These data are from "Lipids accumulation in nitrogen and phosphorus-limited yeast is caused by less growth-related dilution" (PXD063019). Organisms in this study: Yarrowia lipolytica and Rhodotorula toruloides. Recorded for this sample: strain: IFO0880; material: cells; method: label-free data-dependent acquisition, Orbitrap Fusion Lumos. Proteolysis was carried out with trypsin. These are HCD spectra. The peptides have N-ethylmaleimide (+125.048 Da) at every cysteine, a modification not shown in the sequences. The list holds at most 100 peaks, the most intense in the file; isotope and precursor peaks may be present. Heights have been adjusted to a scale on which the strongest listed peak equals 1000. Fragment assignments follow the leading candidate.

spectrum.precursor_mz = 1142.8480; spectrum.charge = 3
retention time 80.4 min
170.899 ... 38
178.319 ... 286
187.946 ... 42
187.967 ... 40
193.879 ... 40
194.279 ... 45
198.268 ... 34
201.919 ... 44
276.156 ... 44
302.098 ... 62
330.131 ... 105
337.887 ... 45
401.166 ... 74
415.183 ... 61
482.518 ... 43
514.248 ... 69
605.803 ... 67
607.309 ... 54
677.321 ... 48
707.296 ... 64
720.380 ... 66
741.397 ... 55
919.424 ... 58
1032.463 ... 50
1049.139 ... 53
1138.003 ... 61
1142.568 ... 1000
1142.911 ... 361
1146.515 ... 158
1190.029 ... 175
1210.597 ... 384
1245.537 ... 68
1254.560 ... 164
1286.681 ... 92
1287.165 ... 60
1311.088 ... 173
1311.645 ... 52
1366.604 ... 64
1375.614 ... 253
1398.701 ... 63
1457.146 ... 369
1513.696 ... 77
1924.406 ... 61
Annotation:
276.16 → y2
607.31 → y5
1210.60 → y10
605.80 → y10++
1311.65 → y11
1398.70 → y12
1032.46 → y18++
1146.52 → y20++
1190.03 → y21++
1254.56 → y22++
1311.09 → y23++
1375.61 → y24++
1457.15 → y25++
1513.70 → y26++
330.13 → b3
401.17 → b4
514.25 → b5
677.32 → b6
919.42 → b8
1138.00 → y20-NH3++
1245.54 → y22-H2O++
1366.60 → y24-H2O++
302.10 → int(DDA)
415.18 → int(DDAL)
Call: VDDALYELESPMHDGNQNSTPEYTLSMIEK
Match probability: 0.90
Other contenders: none found
Modified residues: none; Formula: C146H224N36O55S2; Monoisotopic mass: 3425.5279 Da; Precursor error: -1.7 ppm; Intensity explained: 53%; Bonds covered: 14 of 29; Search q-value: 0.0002; Observed mass: 3425.522 Da; Order not fixed by the main ion series: V1-D3, P11-M12, H13-N18, P21-L25, S26-I28, E29-K30